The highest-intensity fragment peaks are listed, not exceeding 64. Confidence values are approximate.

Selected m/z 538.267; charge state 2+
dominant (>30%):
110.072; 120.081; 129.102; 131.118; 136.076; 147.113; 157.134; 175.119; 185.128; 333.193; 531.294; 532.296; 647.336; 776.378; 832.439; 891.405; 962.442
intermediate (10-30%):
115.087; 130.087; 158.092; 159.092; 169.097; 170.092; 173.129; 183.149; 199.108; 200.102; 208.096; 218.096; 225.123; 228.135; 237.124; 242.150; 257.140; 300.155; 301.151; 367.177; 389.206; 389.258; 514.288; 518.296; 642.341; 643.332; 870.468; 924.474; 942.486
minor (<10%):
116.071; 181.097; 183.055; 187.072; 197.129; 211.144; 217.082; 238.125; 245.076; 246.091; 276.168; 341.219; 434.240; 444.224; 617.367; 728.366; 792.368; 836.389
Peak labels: 157.134 -> a2, 158.092 -> y1-NH3, 175.119 -> y1, 185.128 -> b2, 276.168 -> y2, 300.155 -> b3, 518.296 -> y4, 647.336 -> y5, 776.378 -> y6, 891.405 -> y7, 962.442 -> y8
Best hit: IADEEELTR (confidence 99%)
Modified residues: none
Chemical formula: C44H74N12O19
Theoretical neutral mass: 1074.5193 Da
Share of listed intensity explained: 32%
Cleavages seen: 7 of 8
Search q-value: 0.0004
Residues whose order the peaks leave open: E6-L7

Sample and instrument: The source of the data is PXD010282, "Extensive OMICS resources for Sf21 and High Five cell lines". Organisms in this study: Spodoptera frugiperda and Trichoplusia ni. Recorded for this sample: strain: Sf21; material: cells; extract: tryptic peptides, high pH reversed-phase prefractionated; method: MaxQuant Andromeda peak list, HCD FTMS. Digested with trypsin. Fragment peaks have been charge-reduced to 1+ wherever their charge could be determined.